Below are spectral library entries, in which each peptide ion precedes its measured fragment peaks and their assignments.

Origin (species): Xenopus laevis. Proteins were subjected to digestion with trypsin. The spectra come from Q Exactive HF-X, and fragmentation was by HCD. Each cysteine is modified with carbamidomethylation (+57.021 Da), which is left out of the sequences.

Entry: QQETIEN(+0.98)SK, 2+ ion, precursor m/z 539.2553
101.072 [128] a1 | 102.055 [58] E immonium | 110.072 [56] | 120.081 [50] | 129.066 [197]
129.103 [246] y1-H2O | 130.087 [93] y1-NH3 | 146.092 [59] | 147.113 [165] y1 | 175.119 [143]
195.077 [47] | 200.103 [64] | 211.119 [58] | 212.103 [91] | 213.087 [56]
213.538 [44] | 213.546 [53] | 214.400 [78] | 216.135 [97] y2-H2O | 234.146 [445] y2
239.114 [72] b2-H2O | 240.099 [271] b2-NH3 | 241.082 [78] | 257.161 [40] | 301.060 [39]
301.639 [96] | 341.145 [58] | 349.172 [164] y3 | 352.114 [44] | 361.169 [48]
368.157 [44] b3-H2O | 369.141 [999] b3-NH3 | 382.213 [52] | 383.215 [62] | 417.231 [37]
418.684 [47] | 431.200 [154] | 440.179 [121] | 451.193 [41] | 452.178 [80]
452.701 [45] | 460.205 [99] y4-H2O | 467.191 [295] | 469.204 [46] b4-H2O | 470.189 [38] b4-NH3
475.704 [287] | 478.216 [182] y4 | 479.252 [252] | 479.286 [127] | 504.214 [38]
515.331 [117] | 521.304 [155] | 522.234 [46] | 522.277 [102] | 530.253 [234] parent-H2O 2+
531.235 [74] | 591.300 [144] y5 | 692.347 [190] y6 | 711.334 [41] b6-H2O | 803.381 [81] y7-H2O
821.391 [175] y7 | 826.361 [155] b7-H2O | 950.399 [46] | 1040.549 [61]
Confidence in the match: secure, 99%

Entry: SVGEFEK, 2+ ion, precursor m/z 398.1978
102.055 [21] E immonium | 110.071 [147] | 114.091 [92] | 120.081 [191] F immonium | 129.102 [254] y1-H2O
130.086 [132] y1-NH3 | 136.076 [111] | 140.071 [22] | 147.113 [372] y1 | 158.092 [19]
159.076 [20] | 159.113 [999] a2 | 171.149 [507] | 173.128 [26] | 175.119 [49]
185.092 [22] | 186.124 [27] | 187.071 [60] | 187.108 [120] b2 | 199.144 [154]
203.102 [48] | 204.134 [228] | 223.108 [89] | 223.154 [28] | 224.111 [120]
232.140 [24] | 235.144 [76] | 240.134 [37] | 249.123 [40] | 252.106 [34]
258.144 [72] y2-H2O | 263.138 [60] | 265.118 [23] | 272.171 [19] | 276.155 [102] y2
277.118 [70] | 285.134 [42] | 293.113 [22] | 301.644 [57] | 302.035 [26]
311.179 [38] | 315.166 [116] | 328.014 [69] | 333.177 [112] | 334.139 [89] internal GEF
353.993 [73] | 372.003 [111] | 395.204 [20] | 396.166 [21] | 408.217 [106]
423.223 [129] y3 | 463.182 [34] internal GEFE | 496.240 [78] | 497.243 [132] | 548.257 [22]
552.268 [21] y4 | 565.283 [72] | 595.309 [83] | 596.311 [267] | 609.287 [448] y5
678.366 [94] | 695.380 [78] | 708.354 [22] y6 | 815.428 [20]
Confidence in the match: secure, 99%

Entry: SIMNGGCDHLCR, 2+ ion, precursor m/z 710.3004
104.053 [99] M immonium | 110.071 [42] H immonium | 120.081 [62] | 129.102 [64] | 130.086 [34]
133.043 [187] C(cam) immonium | 147.112 [51] | 155.118 [58] | 173.128 [371] a2 | 175.119 [53] y1
183.113 [87] b2-H2O | 201.123 [159] b2 | 229.101 [67] | 246.091 [36] | 246.127 [999]
256.165 [35] | 274.122 [293] | 301.637 [45] | 335.149 [70] y2 | 353.218 [84]
372.122 [37] | 383.228 [84] | 389.148 [433] | 448.234 [41] y3 | 487.700 [56] y8 2+
508.220 [47] | 531.243 [31] | 536.212 [61] y9-NH3 2+ | 544.721 [83] y9 2+ | 546.250 [31]
569.292 [34] | 585.292 [134] y4 | 599.303 [67] | 601.728 [71] y10-NH3 2+ | 610.241 [125] y10 2+
658.792 [48] | 659.292 [53] | 667.800 [217] | 673.799 [71] | 674.300 [90]
682.804 [124] | 683.306 [148] | 698.334 [41] | 700.317 [35] y5 | 728.344 [70]
799.382 [73] | 811.380 [57] | 829.393 [120] | 860.349 [36] y6 | 868.441 [36]
917.373 [49] y7 | 946.456 [72] | 958.451 [31] | 974.391 [171] y8 | 976.462 [91]
983.468 [36] | 1061.479 [119] | 1071.407 [55] y9-NH3 | 1073.478 [85] | 1088.433 [180] y9
1091.488 [131] | 1109.498 [36] | 1202.451 [50] y10-NH3 | 1219.476 [146] y10
Confidence in the match: secure, 99%

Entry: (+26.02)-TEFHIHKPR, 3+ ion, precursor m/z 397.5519
100.076 [65] a1 | 102.055 [142] E immonium | 110.071 [808] H immonium | 120.081 [275] F immonium | 128.071 [85] b1
129.102 [609] | 130.086 [242] | 136.039 [117] | 136.076 [192] | 143.081 [152]
147.113 [302] | 154.050 [361] | 166.061 [115] | 171.076 [87] | 175.119 [239] y1
185.092 [420] | 189.087 [138] | 200.037 [81] | 213.087 [242] | 223.155 [192] internal HI-CO
229.118 [258] a2 | 235.074 [114] | 237.123 [136] | 251.150 [221] internal HI | 255.145 [56] y2-NH3
257.113 [113] b2 | 257.139 [132] internal FH-CO | 265.117 [113] | 266.161 [177] internal HK | 268.108 [86]
269.166 [350] y4 2+ | 272.171 [630] y2 | 285.134 [452] internal FH | 294.181 [343] | 301.034 [79]
301.646 [124] | 325.708 [86] y5 2+ | 327.013 [260] | 349.193 [67] | 352.991 [307]
356.180 [101] | 357.865 [63] | 365.185 [261] | 371.002 [402] | 376.872 [63]
382.876 [176] | 394.237 [362] y6 2+ | 400.266 [418] y3 | 414.177 [152] internal EFH | 457.244 [89]
458.247 [130] | 467.771 [414] y7 2+ | 469.218 [56] | 497.214 [118] | 523.287 [148] y8-H2O 2+
532.293 [222] y8 2+ | 537.325 [999] y4 | 541.240 [82] b4 | 541.285 [98] | 558.293 [125]
559.294 [300] | 642.333 [63] | 650.409 [579] y5 | 706.331 [58]
Confidence in the match: probable, 85%

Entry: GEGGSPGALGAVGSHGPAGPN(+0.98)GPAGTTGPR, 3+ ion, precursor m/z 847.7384
110.071 [78] H immonium | 136.075 [52] | 147.113 [62] | 155.081 [163] internal PG | 159.076 [129] a2
187.071 [189] b2 | 199.071 [50] | 213.809 [140] | 213.821 [163] | 226.118 [211] internal PGA
244.092 [111] b3 | 263.105 [124] | 301.645 [155] | 320.127 [55] | 325.115 [55]
339.201 [100] internal PGAL | 342.140 [72] | 343.124 [78] | 352.124 [97] | 360.151 [77] a5
370.133 [208] b5-H2O | 388.145 [116] b5 | 467.260 [54] internal PGALGA | 507.179 [57] | 509.246 [70]
513.253 [73] y11 2+ | 541.764 [55] y12 2+ | 565.285 [54] | 566.267 [61] | 566.327 [94]
595.245 [61] b8-H2O | 625.808 [53] y14 2+ | 671.324 [68] | 718.692 [220] | 719.026 [377]
722.847 [120] y16 2+ | 756.395 [71] y8 | 760.393 [99] | 766.362 [56] y17 2+ | 791.373 [50]
794.306 [318] | 794.875 [170] y18 2+ | 805.909 [53] | 813.419 [633] y9 | 844.405 [124] y19 2+
879.926 [110] y20 2+ | 886.407 [55] | 904.459 [76] | 908.437 [559] y21 2+ | 964.978 [276] y22 2+
1000.503 [74] y23 2+ | 1001.001 [134] y23 2+ isotope | 1025.504 [147] y11 | 1029.006 [250] y24 2+ | 1069.026 [92] y25-NH3 2+
1077.533 [999] y25 2+ | 1082.520 [201] y12 | 1147.057 [56] | 1178.068 [80] y28 2+ | 1250.611 [193] y14
1307.629 [304] y15 | 1341.650 [100] | 1444.689 [80] y16 | 1588.740 [91] y18
Confidence in the match: secure, 98%